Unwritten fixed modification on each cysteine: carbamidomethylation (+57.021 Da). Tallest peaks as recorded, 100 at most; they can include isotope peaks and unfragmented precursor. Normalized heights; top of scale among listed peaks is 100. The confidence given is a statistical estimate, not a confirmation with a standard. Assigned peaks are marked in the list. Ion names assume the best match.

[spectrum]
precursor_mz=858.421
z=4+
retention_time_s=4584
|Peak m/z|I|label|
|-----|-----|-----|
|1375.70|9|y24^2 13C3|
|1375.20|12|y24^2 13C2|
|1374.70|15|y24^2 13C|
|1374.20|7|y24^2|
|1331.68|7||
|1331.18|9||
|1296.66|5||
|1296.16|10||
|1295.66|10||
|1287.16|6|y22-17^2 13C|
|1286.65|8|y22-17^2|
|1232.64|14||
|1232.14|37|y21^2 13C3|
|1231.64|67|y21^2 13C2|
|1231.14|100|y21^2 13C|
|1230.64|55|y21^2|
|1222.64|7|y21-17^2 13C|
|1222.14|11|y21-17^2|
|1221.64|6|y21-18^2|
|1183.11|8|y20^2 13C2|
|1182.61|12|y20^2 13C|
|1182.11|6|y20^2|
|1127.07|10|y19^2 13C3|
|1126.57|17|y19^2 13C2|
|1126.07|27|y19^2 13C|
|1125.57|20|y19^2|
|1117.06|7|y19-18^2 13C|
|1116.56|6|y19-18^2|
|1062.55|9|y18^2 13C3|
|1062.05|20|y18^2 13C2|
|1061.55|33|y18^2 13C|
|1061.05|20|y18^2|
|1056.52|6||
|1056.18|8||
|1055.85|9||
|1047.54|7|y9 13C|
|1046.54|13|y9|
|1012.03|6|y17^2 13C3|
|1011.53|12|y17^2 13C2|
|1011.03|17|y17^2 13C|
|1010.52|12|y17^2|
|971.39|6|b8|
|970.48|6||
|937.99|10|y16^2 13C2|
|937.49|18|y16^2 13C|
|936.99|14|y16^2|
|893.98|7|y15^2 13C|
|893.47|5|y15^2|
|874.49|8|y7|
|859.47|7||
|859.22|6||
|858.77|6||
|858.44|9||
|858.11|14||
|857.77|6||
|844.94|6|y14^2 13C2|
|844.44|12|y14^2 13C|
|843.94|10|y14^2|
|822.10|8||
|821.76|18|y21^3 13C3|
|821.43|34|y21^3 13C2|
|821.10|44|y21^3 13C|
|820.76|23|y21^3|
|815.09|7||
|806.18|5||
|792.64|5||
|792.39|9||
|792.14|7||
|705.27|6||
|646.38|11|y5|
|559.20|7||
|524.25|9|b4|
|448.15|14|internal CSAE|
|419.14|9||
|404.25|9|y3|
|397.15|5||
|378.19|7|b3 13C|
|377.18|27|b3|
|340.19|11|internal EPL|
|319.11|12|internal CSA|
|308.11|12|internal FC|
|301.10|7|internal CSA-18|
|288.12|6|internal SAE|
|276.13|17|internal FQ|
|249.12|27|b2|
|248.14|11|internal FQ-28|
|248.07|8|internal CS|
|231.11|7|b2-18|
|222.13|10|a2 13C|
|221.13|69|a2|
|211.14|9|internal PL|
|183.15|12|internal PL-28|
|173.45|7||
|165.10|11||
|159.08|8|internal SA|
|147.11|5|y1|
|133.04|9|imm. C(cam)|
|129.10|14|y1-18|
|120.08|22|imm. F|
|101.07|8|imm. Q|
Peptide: TFQFCSAEPLETFSVHDIFKGDLDLEKEK
Estimated confidence: 0.99
Mods: only the fixed ones
Explained intensity: 84%
Bond coverage: 17 of 28
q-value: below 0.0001
From protein: Modulator of drug activity B (SMUL_1411, A0AA86E2E4)
Residues the ladder does not order: T1-F2, S6-E8, H16-K20, G21-D22, L23-D24, L25-E26, K27-E28

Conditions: Species in the dataset: Sulfurospirillum multivorans and Sulfurospirillum cavolei NBRC 109482. Sample details: material: cells; extract: crude extract, short SDS gel cleanup. Proteins were proteolysed with trypsin. Note that the data were acquired on Orbitrap Fusion with HCD fragmentation.